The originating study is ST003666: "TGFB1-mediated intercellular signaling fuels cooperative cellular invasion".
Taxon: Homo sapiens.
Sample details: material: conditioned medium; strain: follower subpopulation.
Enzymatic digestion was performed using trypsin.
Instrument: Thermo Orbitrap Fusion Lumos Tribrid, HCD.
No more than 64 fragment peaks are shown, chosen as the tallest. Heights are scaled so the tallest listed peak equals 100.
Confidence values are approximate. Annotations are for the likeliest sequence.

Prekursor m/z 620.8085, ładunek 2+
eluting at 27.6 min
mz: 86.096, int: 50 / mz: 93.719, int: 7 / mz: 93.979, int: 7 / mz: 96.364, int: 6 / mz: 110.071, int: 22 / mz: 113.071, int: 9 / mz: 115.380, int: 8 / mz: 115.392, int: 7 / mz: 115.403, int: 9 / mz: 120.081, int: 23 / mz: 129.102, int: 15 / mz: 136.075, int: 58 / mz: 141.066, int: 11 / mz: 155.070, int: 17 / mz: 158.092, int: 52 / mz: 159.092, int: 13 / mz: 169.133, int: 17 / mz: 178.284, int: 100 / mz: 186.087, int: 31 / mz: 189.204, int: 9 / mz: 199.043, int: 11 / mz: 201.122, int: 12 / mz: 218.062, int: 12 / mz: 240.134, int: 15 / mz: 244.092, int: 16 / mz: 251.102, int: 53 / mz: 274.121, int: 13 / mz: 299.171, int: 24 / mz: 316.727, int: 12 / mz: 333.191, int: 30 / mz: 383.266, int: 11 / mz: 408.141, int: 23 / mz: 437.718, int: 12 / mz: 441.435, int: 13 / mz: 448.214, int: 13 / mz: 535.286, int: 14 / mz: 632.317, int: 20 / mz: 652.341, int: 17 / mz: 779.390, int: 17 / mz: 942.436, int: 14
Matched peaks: y2 333.191 | y5 632.317 | y6 779.390 | y7 942.436 | b2 186.087 | b3 299.171 | y1-H2O 129.102 | a2 158.092 | imm(L/I) 86.096 | imm(F) 120.081 | imm(Y) 136.075 | imm(W) 159.092
Rank 1: NALYFNGQWK [high]
Mods: none
Elemental formula: C59H81N15O15
Calculated mass: 1239.6037 Da
Matched intensity: 42%
Cleavages seen: 5 of 9
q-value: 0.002